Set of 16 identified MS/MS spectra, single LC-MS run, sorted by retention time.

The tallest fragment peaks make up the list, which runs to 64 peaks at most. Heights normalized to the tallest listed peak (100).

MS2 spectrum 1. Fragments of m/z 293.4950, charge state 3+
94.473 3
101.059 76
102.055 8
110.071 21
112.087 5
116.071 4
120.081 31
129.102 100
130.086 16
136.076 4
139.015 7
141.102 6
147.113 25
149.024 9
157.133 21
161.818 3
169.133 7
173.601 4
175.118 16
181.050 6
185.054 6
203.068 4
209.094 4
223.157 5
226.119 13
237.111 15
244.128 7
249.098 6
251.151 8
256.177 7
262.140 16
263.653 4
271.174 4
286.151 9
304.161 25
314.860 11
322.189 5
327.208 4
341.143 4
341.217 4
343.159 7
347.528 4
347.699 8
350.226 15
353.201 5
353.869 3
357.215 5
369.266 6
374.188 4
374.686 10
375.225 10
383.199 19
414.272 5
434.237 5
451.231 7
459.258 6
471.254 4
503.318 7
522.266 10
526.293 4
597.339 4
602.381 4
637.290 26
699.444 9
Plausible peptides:
1. IKDAFER, very high
Calculated mass: 877.4658 Da
Backbone bonds with an ion: 6 of 6
Order not shown by the fragments: none
Ions assigned: 102.055: Imm-E; 112.087: Imm-R-NH3; 120.081: Imm-F; 175.118: y1; 226.119: y3²⁺; 286.151: y2-H2O; 304.161: y2; 357.215: b3; 374.188: y6-H2O²⁺; 374.686: y6-NH3²⁺; 383.199: y6²⁺; 451.231: y3; 522.266: y4; 637.290: y5

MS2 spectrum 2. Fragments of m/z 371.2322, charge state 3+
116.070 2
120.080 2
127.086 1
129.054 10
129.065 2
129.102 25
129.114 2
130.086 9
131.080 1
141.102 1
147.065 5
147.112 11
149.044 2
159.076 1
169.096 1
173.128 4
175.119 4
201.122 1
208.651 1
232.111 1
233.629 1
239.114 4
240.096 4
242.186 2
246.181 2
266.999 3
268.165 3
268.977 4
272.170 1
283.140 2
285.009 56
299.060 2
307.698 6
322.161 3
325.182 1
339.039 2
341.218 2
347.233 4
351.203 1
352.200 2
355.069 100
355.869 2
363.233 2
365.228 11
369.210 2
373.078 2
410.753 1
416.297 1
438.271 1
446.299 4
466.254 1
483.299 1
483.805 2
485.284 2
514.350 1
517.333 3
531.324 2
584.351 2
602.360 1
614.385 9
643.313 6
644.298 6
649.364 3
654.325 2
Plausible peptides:
1. QQIKPAVTVK, very high
Calculated mass: 1110.6761 Da
Backbone bonds with an ion: 6 of 9
Protein match: COMM domain containing 2 (Commd2, G3IA75)
Order not shown by the fragments: Q1-K4
Ions assigned: 129.102: y1-H2O; 130.086: y1-NH3; 147.112: y1; 239.114: b2-H2O; 240.096: b2-NH3; 246.181: y2; 268.165: PAV internal; 307.698: y6²⁺; 325.182: b6-NH3²⁺; 347.233: y3; 352.200: b3-H2O; 363.233: y7-NH3²⁺; 365.228: precursor-H2O³⁺; 446.299: y4; 483.299: b9²⁺; 483.805: y9-NH3²⁺; 517.333: y5; 614.385: y6; 649.364: b6-NH3

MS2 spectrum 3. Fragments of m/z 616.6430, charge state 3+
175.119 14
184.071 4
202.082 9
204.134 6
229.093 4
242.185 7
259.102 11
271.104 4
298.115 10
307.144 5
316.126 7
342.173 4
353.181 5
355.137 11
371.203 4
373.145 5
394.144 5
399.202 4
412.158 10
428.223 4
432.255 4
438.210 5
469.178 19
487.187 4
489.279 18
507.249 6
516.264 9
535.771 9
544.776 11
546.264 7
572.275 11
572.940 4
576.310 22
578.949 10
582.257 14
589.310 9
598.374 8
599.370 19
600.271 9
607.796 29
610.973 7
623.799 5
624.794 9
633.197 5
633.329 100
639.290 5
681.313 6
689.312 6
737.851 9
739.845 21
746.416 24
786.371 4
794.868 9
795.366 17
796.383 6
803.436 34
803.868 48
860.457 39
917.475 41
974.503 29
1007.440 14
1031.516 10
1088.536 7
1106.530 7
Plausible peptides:
1. LKQTENAFSPSRPGC[Carbamidomethyl]R, high
Calculated mass: 1846.9108 Da
Backbone bonds with an ion: 6 of 15
Order not shown by the fragments: N6-C15
Ions assigned: 175.119: y1; 242.185: b2; 578.949: y15³⁺; 610.973: precursor-NH3³⁺; 624.794: y11²⁺; 689.312: y12²⁺; 739.845: y13²⁺; 794.868: y14-H2O²⁺; 795.366: y14-NH3²⁺; 803.868: y14²⁺

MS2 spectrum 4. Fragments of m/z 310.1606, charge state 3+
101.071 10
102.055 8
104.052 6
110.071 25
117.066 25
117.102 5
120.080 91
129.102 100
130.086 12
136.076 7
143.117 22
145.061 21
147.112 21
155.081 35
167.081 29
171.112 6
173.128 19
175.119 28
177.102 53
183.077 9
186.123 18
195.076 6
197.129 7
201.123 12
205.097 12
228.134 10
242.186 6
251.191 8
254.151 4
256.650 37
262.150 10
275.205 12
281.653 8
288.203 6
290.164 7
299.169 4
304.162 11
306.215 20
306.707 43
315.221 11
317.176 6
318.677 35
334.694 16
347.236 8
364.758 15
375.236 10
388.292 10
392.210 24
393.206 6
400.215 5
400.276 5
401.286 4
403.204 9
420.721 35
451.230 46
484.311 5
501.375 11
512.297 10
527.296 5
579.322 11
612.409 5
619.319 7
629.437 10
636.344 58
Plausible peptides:
1. EMGVHISR, high
2. SGFGKFER isolated at M+1, very low
Calculated mass: 927.4596 Da
Backbone bonds with an ion: 6 of 7
Protein match: ArfGAP with SH3 domain, ankyrin repeat and PH domain1 (Asap1, A0A8C2MIL4)
Order not shown by the fragments: G3-V4
Ions assigned for the first candidate: 102.055: a1; 104.052: Imm-M; 110.071: Imm-H; 175.119: y1; 256.650: y4²⁺; 262.150: y2; 334.694: y6²⁺; 375.236: y3; 400.215: y7²⁺; 512.297: y4

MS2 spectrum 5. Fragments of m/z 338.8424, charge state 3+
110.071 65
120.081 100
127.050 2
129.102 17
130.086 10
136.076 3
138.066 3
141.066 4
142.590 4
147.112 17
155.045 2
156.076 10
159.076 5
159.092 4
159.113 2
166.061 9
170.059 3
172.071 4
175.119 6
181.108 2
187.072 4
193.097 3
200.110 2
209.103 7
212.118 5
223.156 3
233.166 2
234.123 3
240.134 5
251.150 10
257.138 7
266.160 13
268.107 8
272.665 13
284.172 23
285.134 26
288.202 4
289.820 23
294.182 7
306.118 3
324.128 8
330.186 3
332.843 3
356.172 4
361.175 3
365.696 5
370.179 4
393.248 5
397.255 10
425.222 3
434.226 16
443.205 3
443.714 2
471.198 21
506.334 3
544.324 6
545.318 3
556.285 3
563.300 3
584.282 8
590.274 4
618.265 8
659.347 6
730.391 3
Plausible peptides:
1. FHADFLHK, very high
Calculated mass: 1013.5083 Da
Backbone bonds with an ion: 7 of 7
Protein match: Biphenyl hydrolase like (Bphl, G3IEG5)
Order not shown by the fragments: none
Ions assigned: 110.071: Imm-H; 120.081: Imm-F; 129.102: y1-H2O; 130.086: y1-NH3; 142.590: y2²⁺; 147.112: y1; 159.076: AD-CO internal; 181.108: HA-CO internal; 187.072: AD internal; 209.103: HA internal; 223.156: LH-CO internal; 251.150: LH internal; 257.138: a2; 266.160: y2-H2O; 272.665: y4²⁺; 284.172: y2; 285.134: b2; 289.820: y7³⁺; 324.128: HAD internal; 332.843: precursor-H2O³⁺; 356.172: b3; 365.696: y6²⁺; 397.255: y3; 425.222: y7-H2O²⁺; 434.226: y7²⁺; 443.205: a4; 471.198: b4; 544.324: y4; 590.274: a5; 618.265: b5; 659.347: y5; 730.391: y6

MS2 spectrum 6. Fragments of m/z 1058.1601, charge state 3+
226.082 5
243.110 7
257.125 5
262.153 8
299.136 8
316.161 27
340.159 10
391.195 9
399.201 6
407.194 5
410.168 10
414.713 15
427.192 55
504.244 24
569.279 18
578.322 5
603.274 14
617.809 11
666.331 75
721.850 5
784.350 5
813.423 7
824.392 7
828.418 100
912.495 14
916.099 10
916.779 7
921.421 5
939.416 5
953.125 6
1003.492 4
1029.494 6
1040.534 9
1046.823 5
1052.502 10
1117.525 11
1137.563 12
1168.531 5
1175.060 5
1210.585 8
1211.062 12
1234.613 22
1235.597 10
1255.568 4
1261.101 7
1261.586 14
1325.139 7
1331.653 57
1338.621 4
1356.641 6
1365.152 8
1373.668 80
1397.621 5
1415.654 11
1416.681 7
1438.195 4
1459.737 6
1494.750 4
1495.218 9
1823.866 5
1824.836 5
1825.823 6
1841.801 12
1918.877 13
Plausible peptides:
1. SPNQPQTADTQSTGTAQQPPPPDPKPDESR, very high
Calculated mass: 3171.4705 Da
Backbone bonds with an ion: 17 of 29
Order not shown by the fragments: S1-N3, T10-Q11, T13-Q17, P21-D23, P24-K25, P26-D27, S29-R30
Ions assigned: 243.110: NQ internal; 257.125: QQ internal; 262.153: y2; 299.136: b3; 391.195: y3; 399.201: a4; 407.194: PPPD internal; 410.168: b4-NH3; 414.713: y7²⁺; 427.192: b4; 504.244: PPPPD internal; 569.279: y10²⁺; 603.274: y5; 617.809: y11²⁺; 666.331: y12²⁺; 721.850: y13-NH3²⁺; 824.392: b8; 828.418: y7; 921.421: b9-H2O; 939.416: b9; 1052.502: precursor-NH3³⁺; 1117.525: y21²⁺; 1137.563: y10; 1168.531: b11; 1175.060: y22²⁺; 1210.585: y23²⁺; 1234.613: y11; 1255.568: b12; 1261.101: y24²⁺; 1325.139: y25²⁺; 1331.653: y12; 1365.152: y26-NH3²⁺; 1373.668: y26²⁺; 1459.737: y13; 1841.801: b18

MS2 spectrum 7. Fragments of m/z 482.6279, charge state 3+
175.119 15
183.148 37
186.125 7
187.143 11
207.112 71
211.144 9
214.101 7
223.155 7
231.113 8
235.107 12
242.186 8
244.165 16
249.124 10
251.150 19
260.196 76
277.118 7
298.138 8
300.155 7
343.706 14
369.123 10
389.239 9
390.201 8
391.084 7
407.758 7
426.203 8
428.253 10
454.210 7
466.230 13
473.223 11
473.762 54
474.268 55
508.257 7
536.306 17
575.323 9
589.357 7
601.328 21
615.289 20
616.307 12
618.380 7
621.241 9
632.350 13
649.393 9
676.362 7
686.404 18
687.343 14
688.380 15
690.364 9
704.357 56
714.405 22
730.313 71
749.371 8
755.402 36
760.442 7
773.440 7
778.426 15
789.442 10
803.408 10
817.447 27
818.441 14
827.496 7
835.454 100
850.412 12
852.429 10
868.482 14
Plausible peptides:
1. KKVVAFSPVTELK, high
Calculated mass: 1444.8654 Da
Backbone bonds with an ion: 5 of 12
Order not shown by the fragments: K1-F6, V9-T10, L12-K13
Ions assigned: 242.186: y2-H2O; 260.196: y2; 343.706: y6²⁺; 389.239: y3; 589.357: y5; 686.404: y6; 773.440: y7
Likely co-fragmented peptide: KGEIFELK, 2+, precursor 482.28. Ions: 186.125: b2; 536.306: y4; 649.393: y5; 704.357: b6; 817.447: b7; 835.454: y7

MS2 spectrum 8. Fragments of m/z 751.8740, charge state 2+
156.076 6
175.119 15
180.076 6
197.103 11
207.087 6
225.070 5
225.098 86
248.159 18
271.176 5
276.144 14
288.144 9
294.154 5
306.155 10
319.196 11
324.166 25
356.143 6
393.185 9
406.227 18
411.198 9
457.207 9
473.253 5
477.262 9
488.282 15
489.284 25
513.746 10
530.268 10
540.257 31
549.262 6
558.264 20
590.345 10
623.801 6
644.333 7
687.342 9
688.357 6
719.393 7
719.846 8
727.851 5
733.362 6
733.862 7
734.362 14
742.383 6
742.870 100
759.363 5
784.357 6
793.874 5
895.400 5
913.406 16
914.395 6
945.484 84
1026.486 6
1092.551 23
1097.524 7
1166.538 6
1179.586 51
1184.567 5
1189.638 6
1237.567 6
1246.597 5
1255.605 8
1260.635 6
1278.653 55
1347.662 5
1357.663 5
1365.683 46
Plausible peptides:
1. HSVSFPEELASATK, very high
Calculated mass: 1501.7413 Da
Backbone bonds with an ion: 11 of 13
Order not shown by the fragments: P6-E7, T13-K14
Ions assigned: 197.103: a2; 207.087: b2-H2O; 225.098: b2; 248.159: y2; 306.155: b3-H2O; 319.196: y3; 324.166: b3; 356.143: PEE internal; 393.185: b4-H2O; 406.227: y4; 411.198: b4; 457.207: b8²⁺; 473.253: y9²⁺; 477.262: y5; 513.746: b9²⁺; 530.268: a5; 540.257: b5-H2O; 549.262: b10²⁺; 558.264: b5; 590.345: y6; 719.393: y7; 742.870: precursor-H2O²⁺; 784.357: b7; 895.400: b8-H2O; 913.406: b8; 945.484: y9; 1026.486: b9; 1092.551: y10; 1097.524: b10; 1166.538: b11-H2O; 1179.586: y11; 1184.567: b11; 1237.567: b12-H2O; 1255.605: b12; 1260.635: y12-H2O; 1278.653: y12; 1347.662: y13-H2O; 1365.683: y13

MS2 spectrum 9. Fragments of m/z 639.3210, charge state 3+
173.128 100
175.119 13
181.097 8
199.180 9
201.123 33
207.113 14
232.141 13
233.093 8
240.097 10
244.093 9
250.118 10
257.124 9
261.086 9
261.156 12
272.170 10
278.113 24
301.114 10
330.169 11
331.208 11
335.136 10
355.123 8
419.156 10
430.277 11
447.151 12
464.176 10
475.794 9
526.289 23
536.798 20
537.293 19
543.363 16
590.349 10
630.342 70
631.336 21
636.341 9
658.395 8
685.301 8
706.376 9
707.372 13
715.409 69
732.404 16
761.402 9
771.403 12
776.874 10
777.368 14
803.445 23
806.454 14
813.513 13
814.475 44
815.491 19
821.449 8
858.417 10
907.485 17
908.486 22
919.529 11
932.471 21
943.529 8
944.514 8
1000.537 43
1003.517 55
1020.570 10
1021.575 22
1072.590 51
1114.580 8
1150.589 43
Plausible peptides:
1. TVEDQGDVPTLEEDLKK, high
Calculated mass: 1914.9422 Da
Backbone bonds with an ion: 4 of 16
Protein match: Phospholipase DDHD2 isoform X4 (Ddhd2, A0A9J7JBA5)
Order not shown by the fragments: T1-V2, D4-V8, P9-L11, E12-K17
Ions assigned: 173.128: a2; 201.123: b2; 330.169: b3; 536.798: y9²⁺; 761.402: y6; 858.417: y15²⁺; 1072.590: y9
Likely co-fragmented peptide: KFAEAFEAIPR, 2+, precursor 639.84. Ions: 175.119: y1; 272.170: y2; 732.404: y6; 803.445: y7; 1003.517: y9; 1150.589: y10

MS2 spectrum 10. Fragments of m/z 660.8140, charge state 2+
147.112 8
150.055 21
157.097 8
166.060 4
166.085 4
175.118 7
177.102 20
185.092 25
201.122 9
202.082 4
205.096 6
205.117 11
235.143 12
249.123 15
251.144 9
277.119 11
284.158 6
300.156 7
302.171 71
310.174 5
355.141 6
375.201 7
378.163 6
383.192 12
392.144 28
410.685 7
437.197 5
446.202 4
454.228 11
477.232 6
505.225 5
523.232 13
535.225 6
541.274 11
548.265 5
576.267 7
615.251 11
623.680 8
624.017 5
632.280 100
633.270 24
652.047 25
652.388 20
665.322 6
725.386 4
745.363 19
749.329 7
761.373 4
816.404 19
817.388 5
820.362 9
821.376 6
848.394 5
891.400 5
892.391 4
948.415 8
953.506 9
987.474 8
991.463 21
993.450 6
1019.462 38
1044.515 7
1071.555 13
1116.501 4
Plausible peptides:
1. GFEGGSETFVYK, high
Calculated mass: 1319.6034 Da
Backbone bonds with an ion: 4 of 11
Order not shown by the fragments: G1-F2, G4-V10
Ions assigned: 147.112: y1; 177.102: a2; 205.096: b2; 310.174: y2; 987.474: y9; 1116.501: y10

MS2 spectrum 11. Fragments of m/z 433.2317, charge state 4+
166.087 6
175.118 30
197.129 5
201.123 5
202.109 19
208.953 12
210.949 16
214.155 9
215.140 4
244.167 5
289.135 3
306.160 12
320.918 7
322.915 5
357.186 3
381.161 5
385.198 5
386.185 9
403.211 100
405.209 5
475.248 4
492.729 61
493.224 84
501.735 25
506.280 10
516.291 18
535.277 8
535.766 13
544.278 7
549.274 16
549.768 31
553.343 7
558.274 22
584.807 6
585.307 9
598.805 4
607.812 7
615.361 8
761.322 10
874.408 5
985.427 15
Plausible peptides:
1. QILEHEHDLVLPMR, high
Calculated mass: 1728.8981 Da
Backbone bonds with an ion: 6 of 13
Order not shown by the fragments: Q1-D8
Ions assigned: 175.118: y1; 202.109: y3²⁺; 214.155: a2; 289.135: y2-NH3; 306.160: y2; 385.198: y3-H2O; 386.185: y3-NH3; 403.211: y3; 492.729: b8-H2O²⁺; 493.224: b8-NH3²⁺; 501.735: b8²⁺; 516.291: y4; 549.274: b9-H2O²⁺; 549.768: b9-NH3²⁺; 558.274: b9²⁺; 598.805: b10-H2O²⁺; 607.812: b10²⁺; 615.361: y5; 985.427: b8-NH3

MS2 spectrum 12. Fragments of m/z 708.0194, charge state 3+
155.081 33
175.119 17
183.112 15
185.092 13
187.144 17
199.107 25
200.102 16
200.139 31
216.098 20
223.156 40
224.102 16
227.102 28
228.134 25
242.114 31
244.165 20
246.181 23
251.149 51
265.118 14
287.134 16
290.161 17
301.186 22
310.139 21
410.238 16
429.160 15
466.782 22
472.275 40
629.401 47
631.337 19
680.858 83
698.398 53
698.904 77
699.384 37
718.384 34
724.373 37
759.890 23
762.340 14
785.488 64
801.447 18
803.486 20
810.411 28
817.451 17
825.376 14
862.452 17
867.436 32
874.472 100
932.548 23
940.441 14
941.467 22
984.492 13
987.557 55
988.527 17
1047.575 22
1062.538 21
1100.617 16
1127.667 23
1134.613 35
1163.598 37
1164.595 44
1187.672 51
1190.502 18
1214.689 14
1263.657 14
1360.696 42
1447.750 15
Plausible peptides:
1. GPSFNTASPESDFGVSLKGPK, very high
Calculated mass: 2121.0378 Da
Backbone bonds with an ion: 15 of 20
Order not shown by the fragments: G1-P2, G14-V15, S16-K18, P20-K21
Ions assigned: 155.081: b2; 224.102: b3-H2O; 242.114: b3; 244.165: y2; 287.134: NTA internal; 301.186: y3; 429.160: PESD internal; 466.782: y9²⁺; 629.401: y6; 680.858: y13²⁺; 724.373: y14²⁺; 759.890: y15²⁺; 762.340: b8; 785.488: y8; 810.411: y16²⁺; 867.436: y17²⁺; 932.548: y9; 984.492: y19²⁺; 1047.575: y10; 1134.613: y11; 1190.502: b12; 1263.657: y12; 1360.696: y13; 1447.750: y14

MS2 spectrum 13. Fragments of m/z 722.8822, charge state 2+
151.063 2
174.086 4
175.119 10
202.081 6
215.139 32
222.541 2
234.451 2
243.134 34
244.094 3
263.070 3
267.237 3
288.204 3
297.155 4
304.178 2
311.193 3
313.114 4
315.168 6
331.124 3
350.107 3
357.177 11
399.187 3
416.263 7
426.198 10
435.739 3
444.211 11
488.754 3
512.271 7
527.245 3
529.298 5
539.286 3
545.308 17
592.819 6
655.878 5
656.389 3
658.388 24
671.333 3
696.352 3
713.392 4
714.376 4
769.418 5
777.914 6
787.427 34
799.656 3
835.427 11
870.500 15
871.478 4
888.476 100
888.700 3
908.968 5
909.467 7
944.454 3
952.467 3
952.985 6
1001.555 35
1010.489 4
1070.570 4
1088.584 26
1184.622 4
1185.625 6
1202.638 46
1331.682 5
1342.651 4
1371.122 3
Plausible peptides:
1. LENSLTELEQLR, very high
Calculated mass: 1443.7569 Da
Backbone bonds with an ion: 11 of 11
Order not shown by the fragments: none
Ions assigned: 174.086: NS-CO internal; 175.119: y1; 202.081: NS internal; 215.139: a2; 243.134: b2; 244.094: EN internal; 288.204: y2; 297.155: NSL-H2O internal; 313.114: ENS-H2O internal; 315.168: NSL internal; 331.124: ENS internal; 357.177: b3; 416.263: y3; 426.198: b4-H2O; 435.739: y7-H2O²⁺; 444.211: b4; 539.286: b5-H2O; 545.308: y4; 592.819: y10-H2O²⁺; 658.388: y5; 714.376: precursor-NH3²⁺; 769.418: y6-H2O; 787.427: y6; 888.476: y7; 1001.555: y8; 1070.570: y9-H2O; 1088.584: y9; 1184.622: y10-H2O; 1185.625: y10-NH3; 1202.638: y10; 1331.682: y11

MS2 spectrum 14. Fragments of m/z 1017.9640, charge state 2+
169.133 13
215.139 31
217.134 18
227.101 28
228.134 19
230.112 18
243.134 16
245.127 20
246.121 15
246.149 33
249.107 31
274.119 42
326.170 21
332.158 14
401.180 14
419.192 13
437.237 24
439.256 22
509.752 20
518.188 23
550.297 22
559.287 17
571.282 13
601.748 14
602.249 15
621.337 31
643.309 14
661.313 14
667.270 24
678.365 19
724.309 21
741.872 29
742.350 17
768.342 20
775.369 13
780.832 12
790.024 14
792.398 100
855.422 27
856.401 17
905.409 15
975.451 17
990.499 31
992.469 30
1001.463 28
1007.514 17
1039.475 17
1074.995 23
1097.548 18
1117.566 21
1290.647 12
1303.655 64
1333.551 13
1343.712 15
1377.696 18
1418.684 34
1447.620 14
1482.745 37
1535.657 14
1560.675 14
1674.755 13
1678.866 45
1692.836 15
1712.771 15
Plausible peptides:
1. SWEDVDPTIC[Carbamidomethyl]SLDEQLK, high
Calculated mass: 2033.9252 Da
Backbone bonds with an ion: 5 of 16
Order not shown by the fragments: S1-W2, E3-D4, P7-I9, C10-K17
Ions assigned: 246.121: a2; 274.119: b2; 518.188: b4; 975.451: y8-NH3; 992.469: y8; 1303.655: y11; 1418.684: y12

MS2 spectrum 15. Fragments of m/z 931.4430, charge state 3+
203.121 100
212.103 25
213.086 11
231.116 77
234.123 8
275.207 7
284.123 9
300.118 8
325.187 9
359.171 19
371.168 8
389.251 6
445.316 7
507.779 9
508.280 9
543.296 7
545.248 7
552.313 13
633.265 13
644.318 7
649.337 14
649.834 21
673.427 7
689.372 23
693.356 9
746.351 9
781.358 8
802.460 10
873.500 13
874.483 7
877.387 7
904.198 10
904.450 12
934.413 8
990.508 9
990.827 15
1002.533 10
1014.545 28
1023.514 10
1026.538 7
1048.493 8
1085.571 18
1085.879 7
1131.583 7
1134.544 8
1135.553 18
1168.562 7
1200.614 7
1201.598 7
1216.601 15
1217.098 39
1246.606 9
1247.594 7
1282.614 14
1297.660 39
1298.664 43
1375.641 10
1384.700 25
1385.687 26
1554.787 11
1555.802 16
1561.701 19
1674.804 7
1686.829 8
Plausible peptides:
1. MVMPSWFDLMGLSPDAPEDEVGIKK, high
Calculated mass: 2791.3271 Da
Backbone bonds with an ion: 10 of 24
Order not shown by the fragments: M1-V2, M3-M10, G11-L12, P17-D19, E20-V21, G22-I23
Ions assigned: 203.121: a2; 231.116: b2; 275.207: y2; 284.123: PDA internal; 300.118: SPD internal; 371.168: PSW internal; 445.316: y4; 507.779: y9²⁺; 508.280: y9²⁺ M+1; 543.296: y10²⁺; 633.265: PSWFD internal; 649.337: y12²⁺; 649.834: y12²⁺ M+1; 673.427: y6; 746.351: PSWFDL internal; 1014.545: y9; 1085.571: y10; 1200.614: y11; 1297.660: y12; 1298.664: y12 M+1; 1384.700: y13; 1554.787: y15; 1555.802: y15 M+1

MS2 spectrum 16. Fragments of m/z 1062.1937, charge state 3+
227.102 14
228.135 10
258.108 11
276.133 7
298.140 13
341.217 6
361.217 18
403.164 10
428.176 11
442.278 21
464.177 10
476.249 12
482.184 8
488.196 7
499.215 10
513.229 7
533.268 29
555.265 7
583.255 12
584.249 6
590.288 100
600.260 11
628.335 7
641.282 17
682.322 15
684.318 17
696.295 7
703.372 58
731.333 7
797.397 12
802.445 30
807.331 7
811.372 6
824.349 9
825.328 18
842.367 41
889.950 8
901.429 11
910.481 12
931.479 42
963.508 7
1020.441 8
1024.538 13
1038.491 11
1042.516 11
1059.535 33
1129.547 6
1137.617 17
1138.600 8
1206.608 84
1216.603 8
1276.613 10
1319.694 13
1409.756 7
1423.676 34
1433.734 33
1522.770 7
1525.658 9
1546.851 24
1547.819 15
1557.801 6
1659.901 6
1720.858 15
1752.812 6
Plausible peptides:
1. SNPEATNQPVTEQEILNIFQEVIGGDSVR, very high
Calculated mass: 3183.5684 Da
Backbone bonds with an ion: 17 of 28
Protein match: Integrator complex subunit 2 (Ints2, A0A061I0S4)
Order not shown by the fragments: S1-E4, N7-Q8, P9-V10, T11-E14, S27-R29
Ions assigned: 227.102: PE internal; 228.135: LN internal; 258.108: EQ internal; 276.133: FQ internal; 298.140: PEA internal; 341.217: ILN internal; 361.217: y3; 428.176: b4; 476.249: y4; 482.184: b5-NH3; 488.196: TEQE internal; 499.215: b5; 513.229: PEATN internal; 533.268: y5; 590.288: y6; 600.260: b6; 684.318: PVTEQE internal; 696.295: b7-H2O; 703.372: y7; 802.445: y8; 824.349: b8-H2O; 825.328: b8-NH3; 842.367: b8; 931.479: y9; 1038.491: b10; 1042.516: y10-NH3; 1059.535: y10; 1206.608: y11; 1319.694: y12; 1433.734: y13; 1525.658: b14; 1659.901: y15

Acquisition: Origin (species): Cricetulus griseus. The sample: strain: CHO-K1 (monoclonal antibody producing); material: cells; medium: SFM-II; treatment: 37 °C (no shift). The proteins were cleaved with trypsin. These are HCD spectra acquired on Orbitrap Eclipse.